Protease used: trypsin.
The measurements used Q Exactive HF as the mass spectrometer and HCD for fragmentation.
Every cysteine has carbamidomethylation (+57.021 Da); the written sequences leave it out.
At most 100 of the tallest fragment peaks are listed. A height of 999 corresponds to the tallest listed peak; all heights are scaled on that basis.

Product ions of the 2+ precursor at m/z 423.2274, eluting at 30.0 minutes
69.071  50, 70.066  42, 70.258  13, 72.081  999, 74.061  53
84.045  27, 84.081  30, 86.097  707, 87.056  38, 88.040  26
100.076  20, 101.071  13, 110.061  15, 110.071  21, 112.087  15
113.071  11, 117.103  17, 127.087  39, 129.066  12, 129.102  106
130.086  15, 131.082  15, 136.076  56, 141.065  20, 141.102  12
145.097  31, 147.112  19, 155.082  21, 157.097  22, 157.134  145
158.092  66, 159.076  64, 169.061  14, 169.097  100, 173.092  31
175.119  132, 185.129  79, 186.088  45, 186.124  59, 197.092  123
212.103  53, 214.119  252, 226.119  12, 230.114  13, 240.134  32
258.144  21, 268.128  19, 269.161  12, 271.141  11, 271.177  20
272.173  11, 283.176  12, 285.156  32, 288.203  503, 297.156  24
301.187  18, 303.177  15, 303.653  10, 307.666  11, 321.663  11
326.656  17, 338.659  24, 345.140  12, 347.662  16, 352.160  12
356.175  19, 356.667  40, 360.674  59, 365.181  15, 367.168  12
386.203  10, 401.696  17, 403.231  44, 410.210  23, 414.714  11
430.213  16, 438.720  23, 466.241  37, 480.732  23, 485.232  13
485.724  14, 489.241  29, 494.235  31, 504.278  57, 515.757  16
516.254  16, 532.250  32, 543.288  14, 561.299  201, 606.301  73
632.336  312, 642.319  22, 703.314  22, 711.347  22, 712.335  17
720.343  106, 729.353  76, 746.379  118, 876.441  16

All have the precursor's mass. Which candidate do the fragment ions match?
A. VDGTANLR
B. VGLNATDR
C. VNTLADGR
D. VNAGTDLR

Chosen: D (VNAGTDLR).

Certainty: confident
Peak labels: 175.119 -> y1, 288.203 -> y2, 403.231 -> y3, 504.278 -> y4, 561.299 -> y5, 632.336 -> y6, 746.379 -> y7, 214.119 -> b2, 285.156 -> b3, 158.092 -> y1-NH3, 271.177 -> y2-NH3, 386.203 -> y3-NH3, 543.288 -> y5-H2O, 307.666 -> y6-H2O^2, 729.353 -> y7-NH3, 365.181 -> y7-NH3^2, 197.092 -> b2-NH3, 268.128 -> b3-NH3, 186.124 -> a2, 414.714 -> precursor-NH3^2, 101.071 -> int(AG-CO), 129.066 -> int(AG), 131.082 -> int(GT-CO), 141.065 -> int(GT-H2O), 159.076 -> int(GT), 186.088 -> int(NA), 212.103 -> int(AGT-H2O), 230.114 -> int(AGT), 345.140 -> int(AGTD), 72.081 -> V immonium, 74.061 -> T immonium, 86.097 -> L/I immonium, 87.056 -> N immonium, 88.040 -> D immonium, 112.087 -> R-NH3 immonium